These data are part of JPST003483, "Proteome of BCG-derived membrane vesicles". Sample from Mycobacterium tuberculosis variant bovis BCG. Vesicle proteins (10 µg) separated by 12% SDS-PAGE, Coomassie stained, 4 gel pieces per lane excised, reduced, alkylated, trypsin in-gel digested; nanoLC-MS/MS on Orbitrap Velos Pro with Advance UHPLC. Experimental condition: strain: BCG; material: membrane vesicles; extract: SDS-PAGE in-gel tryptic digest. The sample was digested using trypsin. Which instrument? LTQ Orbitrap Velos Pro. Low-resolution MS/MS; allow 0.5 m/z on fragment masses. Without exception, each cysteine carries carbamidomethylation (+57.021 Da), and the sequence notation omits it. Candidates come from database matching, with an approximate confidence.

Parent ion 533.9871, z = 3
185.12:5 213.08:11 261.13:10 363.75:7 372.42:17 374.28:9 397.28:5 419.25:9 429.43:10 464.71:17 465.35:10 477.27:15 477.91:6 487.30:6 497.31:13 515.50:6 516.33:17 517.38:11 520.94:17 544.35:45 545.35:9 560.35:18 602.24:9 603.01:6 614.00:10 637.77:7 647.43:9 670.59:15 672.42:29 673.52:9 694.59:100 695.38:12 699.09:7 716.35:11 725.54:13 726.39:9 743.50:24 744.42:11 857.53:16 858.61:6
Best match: IVIAYSPLAQGLLGGK (firm)
Calculated monoisotopic mass: 1598.9396 Da
Mass error: -0.1 ppm
Matched intensity: 76%
Bonds covered: 12 of 15
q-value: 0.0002
Protein match: Uncharacterized oxidoreductase Rv2298 (Rv2298, P9WQA7)
Location: 193-208
Residues whose order the peaks leave open: I1-V2, P7-L8, G15-K16
Fragment matches: a2 (185.12), b2 (213.08), y3 (261.13), y8²⁺ (372.42), y4 (374.28), b4 (397.28), b8²⁺ (429.43), b9²⁺ (464.71), y10²⁺ (477.27), y5 (487.30), y11²⁺ (520.94), y6 (544.35), y6 M+1 (545.35), b5 (560.35), y12²⁺ (602.24), b12²⁺ (614.00), y13²⁺ (637.77), b6 (647.43), b13²⁺ (670.59), y7 (672.42), y7 M+1 (673.52), y14²⁺ (694.59), b14²⁺ (699.09), y8 (743.50), b8 (857.53), b8 M+1 (858.61)